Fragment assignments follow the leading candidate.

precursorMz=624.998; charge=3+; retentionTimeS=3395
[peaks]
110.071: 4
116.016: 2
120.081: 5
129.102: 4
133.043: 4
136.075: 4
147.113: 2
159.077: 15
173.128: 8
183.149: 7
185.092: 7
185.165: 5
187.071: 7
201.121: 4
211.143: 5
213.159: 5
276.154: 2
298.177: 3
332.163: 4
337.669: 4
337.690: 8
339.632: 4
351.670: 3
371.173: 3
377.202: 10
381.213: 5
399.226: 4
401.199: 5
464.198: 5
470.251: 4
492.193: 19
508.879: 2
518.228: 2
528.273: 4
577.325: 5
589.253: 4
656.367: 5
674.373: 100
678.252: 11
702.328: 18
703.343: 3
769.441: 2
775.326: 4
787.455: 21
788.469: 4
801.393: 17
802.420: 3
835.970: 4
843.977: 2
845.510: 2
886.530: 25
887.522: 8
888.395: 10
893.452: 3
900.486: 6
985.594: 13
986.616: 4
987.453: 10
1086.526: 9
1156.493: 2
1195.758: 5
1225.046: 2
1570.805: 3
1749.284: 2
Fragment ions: 147.113 y1 +K | 276.154 y2 +E | 377.202 y3 +T | 577.325 y5 +SL | 674.373 y6 +P | 337.690 y6++ | 787.455 y7 +L | 886.530 y8 +V | 985.594 y9 +V | 843.977 y15++ | 187.071 b2 +N[+0.9840]A | 518.228 b5 +PSF | 678.252 b6 +C[+57.0215] | 888.395 b8 +PL | 987.453 b9 +V | 1086.526 b10 +V | 129.102 y1-H2O | 656.367 y6-H2O | 769.441 y7-H2O | 159.077 a2 | 173.128 int(SL-CO) | 183.149 int(PL-CO) | 185.092 int(PS) | 185.165 int(LV-CO) | 201.121 int(SL) | 211.143 int(PL) | 213.159 int(LV) | 298.177 int(LPS) | 332.163 int(PSF) | 371.173 int(C[+57.0215]PL) | 399.226 int(PSLT) | 492.193 int(PSFC[+57.0215]) | 702.328 int(PSFC[+57.0215]PL) | 120.081 immonium F | 133.043 immonium C(cam)
Best candidate: N[+0.9840]APSFC[+57.0215]PLVVLPSLTEK, 0.99
Modifications: deamidation on N1 and carbamidomethylation on C6
Chemical formula: C85H137N19O26S
Intensity explained: 75%
Cleavages seen: 11 of 16
Source protein: Thyroglobulin (TG, P01266)
Position in protein: 2071-2087
Organism: Homo sapiens
Measured neutral mass: 1871.972 Da

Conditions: Sampled organism(s): Homo sapiens. Acquired with HCD fragmentation.